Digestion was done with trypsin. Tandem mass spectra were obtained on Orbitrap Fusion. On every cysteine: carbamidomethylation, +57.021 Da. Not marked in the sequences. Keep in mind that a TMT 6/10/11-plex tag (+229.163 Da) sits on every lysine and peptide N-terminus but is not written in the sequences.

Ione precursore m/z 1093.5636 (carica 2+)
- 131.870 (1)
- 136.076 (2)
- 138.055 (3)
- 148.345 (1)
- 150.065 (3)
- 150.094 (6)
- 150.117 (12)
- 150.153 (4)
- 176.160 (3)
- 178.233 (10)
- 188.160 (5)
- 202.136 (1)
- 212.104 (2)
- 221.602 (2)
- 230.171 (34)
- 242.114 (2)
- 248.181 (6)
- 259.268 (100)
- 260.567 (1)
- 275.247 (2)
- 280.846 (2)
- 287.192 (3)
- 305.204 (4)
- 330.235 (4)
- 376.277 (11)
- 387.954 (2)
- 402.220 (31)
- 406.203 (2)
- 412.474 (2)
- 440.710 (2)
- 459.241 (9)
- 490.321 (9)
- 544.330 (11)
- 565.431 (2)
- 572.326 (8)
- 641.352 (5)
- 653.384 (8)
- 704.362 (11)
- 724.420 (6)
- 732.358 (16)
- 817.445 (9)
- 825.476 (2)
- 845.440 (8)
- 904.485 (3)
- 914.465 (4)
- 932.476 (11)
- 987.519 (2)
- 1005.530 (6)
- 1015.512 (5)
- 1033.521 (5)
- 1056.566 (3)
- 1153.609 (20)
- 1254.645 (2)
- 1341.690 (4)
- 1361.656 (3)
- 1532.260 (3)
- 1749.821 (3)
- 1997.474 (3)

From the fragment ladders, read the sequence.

Precursor at m/z 1093.5636 and 2+, hence neutral mass 2185.113 Da.

From the C-terminus, the y series, with water plus one proton (19.018) as its origin:
y1 376.277: +357.259 = K(+229.16)
y2 490.321: +114.044 = N
y3 653.384: +163.063 = Y
y4 724.420: +71.036 = A
y5 825.476: +101.056 = T
y(n) 1153.609: +328.133 = a gap of unknown composition
y(n) 1254.645: +101.036 = T
y(n) 1341.690: +87.045 = S
Last y -> MH+ (whole peptide): 844.43 = a gap of unknown composition

b ladder as read from the N-terminus, with a proton (1.007) as the base:
b1 287.192: +286.185 = G with the terminal +229.16
b2 402.220: +115.028 = D
b3 459.241: +57.021 = G
b4 572.326: +113.085 = L/I
b5 732.358: +160.032 = C(+57.02)
b6 845.440: +113.082 = L/I
b7 932.476: +87.036 = S
b8 1033.521: +101.045 = T
b(n) 1361.656: +328.135 = a gap of unknown composition

Putting the steps together: GDGLCLST(328.135 Da)TAYNK. This is not a full sequence. L is written for L/I.

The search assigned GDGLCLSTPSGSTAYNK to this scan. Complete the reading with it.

- PSGS: calculated 328.138, observed 328.135
Whole peptide: calculated 2185.109 Da, measured 2185.113.

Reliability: near certain, 99%
Assignments: 136.076 = imm Y, 230.171 = intact tag, 242.114 = int(PSG), 287.192 = b1, 376.277 = y1, 402.220 = b2, 459.241 = b3, 490.321 = y2, 544.330 = a4, 572.326 = b4, 653.384 = y3, 704.362 = a5, 724.420 = y4, 732.358 = b5, 817.445 = a6, 825.476 = y5, 845.440 = b6, 904.485 = a7, 914.465 = b7-H2O, 932.476 = b7, 1005.530 = a8, 1015.512 = b8-H2O, 1033.521 = b8, 1153.609 = y9, 1254.645 = y10, 1341.690 = y11, 1361.656 = b12